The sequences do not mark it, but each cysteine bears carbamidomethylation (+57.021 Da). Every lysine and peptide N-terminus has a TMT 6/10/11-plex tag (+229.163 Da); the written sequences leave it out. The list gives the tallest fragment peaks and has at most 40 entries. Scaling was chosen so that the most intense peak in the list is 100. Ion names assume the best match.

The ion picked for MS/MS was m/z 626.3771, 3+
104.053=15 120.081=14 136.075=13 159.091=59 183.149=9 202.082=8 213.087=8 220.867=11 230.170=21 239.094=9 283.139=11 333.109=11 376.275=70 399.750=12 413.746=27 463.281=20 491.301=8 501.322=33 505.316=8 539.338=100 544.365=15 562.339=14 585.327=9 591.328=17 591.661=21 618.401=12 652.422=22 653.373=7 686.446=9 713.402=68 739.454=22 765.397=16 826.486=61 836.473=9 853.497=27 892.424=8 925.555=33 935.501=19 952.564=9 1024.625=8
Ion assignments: [(376.275, "y1 +K"), (539.338, "y2 +Y"), (652.422, "y3 +L"), (739.454, "y4 +S"), (853.497, "y5 +N"), (952.564, "y6 +V"), (501.322, "b3 +GTI"), (713.402, "b5 +PD"), (826.486, "b6 +I"), (925.555, "b7 +V"), (1024.625, "b8 +V"), (836.473, "y5-NH3"), (202.082, "int. NS"), (213.087, "int. PD"), (136.075, "imm(Y)"), (230.170, "intact tag")]
Leading candidate: GTIPDIVVNSLYK
ID confidence: 99%
Mods: only the fixed ones
Molecular formula: C81[13C]8H147N17[15N]2O24
Calculated monoisotopic mass: 1876.1075 Da
Explained intensity: 59%
Bonds covered: 9 of 12
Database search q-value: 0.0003
Protein match: DNA gyrase subunit A (gyrA, A0A6P1ZJT4)
Location: 323-335
Organism: Oceanidesulfovibrio marinus
Neutral mass: 1876.109 Da

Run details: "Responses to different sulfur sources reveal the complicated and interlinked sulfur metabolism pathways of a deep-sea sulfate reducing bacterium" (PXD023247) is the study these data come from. The material is from Oceanidesulfovibrio marinus. Sample conditions: run type: fraction series; strain: CS1; material: cells. Protease for the digest: trypsin. How were the spectra acquired? On Q Exactive Plus, using HCD.